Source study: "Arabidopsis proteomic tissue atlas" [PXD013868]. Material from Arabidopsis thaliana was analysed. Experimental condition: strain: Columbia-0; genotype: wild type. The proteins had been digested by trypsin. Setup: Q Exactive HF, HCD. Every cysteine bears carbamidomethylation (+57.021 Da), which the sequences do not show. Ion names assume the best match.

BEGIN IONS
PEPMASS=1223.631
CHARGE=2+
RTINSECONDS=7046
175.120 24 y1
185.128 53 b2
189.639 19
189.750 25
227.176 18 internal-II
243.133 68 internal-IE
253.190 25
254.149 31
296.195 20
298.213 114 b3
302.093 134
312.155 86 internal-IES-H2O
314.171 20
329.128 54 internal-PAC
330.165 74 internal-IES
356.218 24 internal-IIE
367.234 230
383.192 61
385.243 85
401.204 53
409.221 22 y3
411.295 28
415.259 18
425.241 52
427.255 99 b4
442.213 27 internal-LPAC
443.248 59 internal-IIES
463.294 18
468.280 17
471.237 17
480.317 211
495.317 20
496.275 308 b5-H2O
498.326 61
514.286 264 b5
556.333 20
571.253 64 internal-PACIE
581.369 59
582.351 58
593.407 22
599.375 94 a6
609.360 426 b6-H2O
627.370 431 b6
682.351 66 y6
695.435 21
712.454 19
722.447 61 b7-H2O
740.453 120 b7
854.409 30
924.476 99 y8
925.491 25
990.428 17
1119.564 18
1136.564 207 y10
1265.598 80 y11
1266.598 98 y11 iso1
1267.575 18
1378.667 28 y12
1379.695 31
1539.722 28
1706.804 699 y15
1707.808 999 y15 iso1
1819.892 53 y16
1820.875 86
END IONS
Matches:
- AIIESLLPACIEPDLETATSFR (very high)
Mods: only the fixed ones | Backbone bonds with an ion: 13 of 21 | Stretches of unproven order: A1-I2, P8-C10, P13-D14, L15-E16, T17-T19, S20-F21